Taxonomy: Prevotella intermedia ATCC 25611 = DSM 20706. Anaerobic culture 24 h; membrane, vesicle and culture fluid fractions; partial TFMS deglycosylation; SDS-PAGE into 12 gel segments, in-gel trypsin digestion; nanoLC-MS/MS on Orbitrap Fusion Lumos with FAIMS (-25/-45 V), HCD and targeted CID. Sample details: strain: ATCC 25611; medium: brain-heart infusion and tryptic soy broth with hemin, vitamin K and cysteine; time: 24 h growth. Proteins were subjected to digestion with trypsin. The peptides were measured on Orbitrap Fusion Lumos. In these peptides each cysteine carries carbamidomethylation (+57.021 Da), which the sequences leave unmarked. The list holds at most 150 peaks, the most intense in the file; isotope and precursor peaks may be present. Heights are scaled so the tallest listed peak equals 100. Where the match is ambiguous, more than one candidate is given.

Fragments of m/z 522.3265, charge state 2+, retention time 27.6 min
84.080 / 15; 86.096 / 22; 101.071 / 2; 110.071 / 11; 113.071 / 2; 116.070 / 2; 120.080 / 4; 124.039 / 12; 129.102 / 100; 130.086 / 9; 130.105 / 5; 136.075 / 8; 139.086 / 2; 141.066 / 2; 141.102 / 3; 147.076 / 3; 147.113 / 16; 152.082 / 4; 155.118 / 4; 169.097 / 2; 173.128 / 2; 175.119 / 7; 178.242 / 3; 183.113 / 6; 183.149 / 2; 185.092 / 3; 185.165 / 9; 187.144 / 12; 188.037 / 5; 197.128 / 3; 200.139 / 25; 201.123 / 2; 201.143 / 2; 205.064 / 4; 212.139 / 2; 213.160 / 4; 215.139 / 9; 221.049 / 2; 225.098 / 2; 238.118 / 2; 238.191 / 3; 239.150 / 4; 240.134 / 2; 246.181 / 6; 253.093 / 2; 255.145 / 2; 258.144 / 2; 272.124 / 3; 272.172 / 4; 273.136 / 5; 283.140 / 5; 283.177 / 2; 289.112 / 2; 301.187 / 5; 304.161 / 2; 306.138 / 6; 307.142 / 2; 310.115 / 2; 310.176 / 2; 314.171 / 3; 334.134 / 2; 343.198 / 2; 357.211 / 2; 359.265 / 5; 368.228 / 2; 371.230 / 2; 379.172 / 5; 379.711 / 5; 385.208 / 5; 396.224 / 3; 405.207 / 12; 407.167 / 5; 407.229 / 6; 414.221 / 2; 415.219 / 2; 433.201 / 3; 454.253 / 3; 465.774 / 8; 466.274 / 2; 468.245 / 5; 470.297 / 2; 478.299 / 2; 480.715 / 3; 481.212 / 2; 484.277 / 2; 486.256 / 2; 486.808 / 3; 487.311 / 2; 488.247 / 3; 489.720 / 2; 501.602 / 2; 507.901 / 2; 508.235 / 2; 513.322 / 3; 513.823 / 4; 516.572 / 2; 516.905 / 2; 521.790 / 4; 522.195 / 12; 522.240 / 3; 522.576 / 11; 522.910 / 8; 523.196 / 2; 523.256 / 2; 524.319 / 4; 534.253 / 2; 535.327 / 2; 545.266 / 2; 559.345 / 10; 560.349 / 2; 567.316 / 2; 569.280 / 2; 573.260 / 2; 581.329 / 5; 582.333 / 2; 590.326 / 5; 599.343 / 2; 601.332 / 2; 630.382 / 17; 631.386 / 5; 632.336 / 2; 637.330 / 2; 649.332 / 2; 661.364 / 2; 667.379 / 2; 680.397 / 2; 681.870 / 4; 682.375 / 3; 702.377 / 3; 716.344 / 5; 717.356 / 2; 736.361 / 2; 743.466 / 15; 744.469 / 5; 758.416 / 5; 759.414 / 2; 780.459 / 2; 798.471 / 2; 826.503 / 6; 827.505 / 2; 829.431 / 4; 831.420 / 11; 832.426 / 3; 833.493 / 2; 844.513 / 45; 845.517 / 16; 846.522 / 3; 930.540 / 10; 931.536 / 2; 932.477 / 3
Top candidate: AKTLAGE(me)LVK
ID confidence: 85%
PTMs: methylation on E7 | Elemental formula: C47H86N12O14 | Error: -0.2 ppm | Matched intensity: 48% | Observed mass: 1042.638 Da
What each peak is: 129.10 is y1-H2O, 844.51 is y8, 200.14 is b2, 86.10 is imm L/I, 630.38 is y6, 147.11 is y1, 845.52 is y8 M+1, 743.47 is y7, 84.08 is imm K-NH3, 559.35 is y5, 130.09 is y1-NH3, 183.11 is b2-NH3, 826.50 is y8-H2O, 246.18 is y2, 631.39 is y6 M+1, 359.27 is y3, 130.11 is y1-H2O M+1, 301.19 is b3, 744.47 is y7 M+1, 385.21 is LAGE(me) internal, 513.82 is parent-H2O(2+) M+1, 524.32 is b6-H2O, 486.81 is y9(2+), 314.17 is GE(me)L internal, 272.12 is AGE(me) internal, 513.32 is parent-H2O(2+), 846.52 is y8 M+2, 283.18 is b3-H2O, 827.51 is y8-H2O M+1, 201.14 is b2 M+1, 560.35 is y5 M+1, 780.46 is b8-H2O, 798.47 is b8, 343.20 is b7(2+), 487.31 is y9(2+) M+1, 667.38 is b7-H2O, 478.30 is y9-NH3(2+)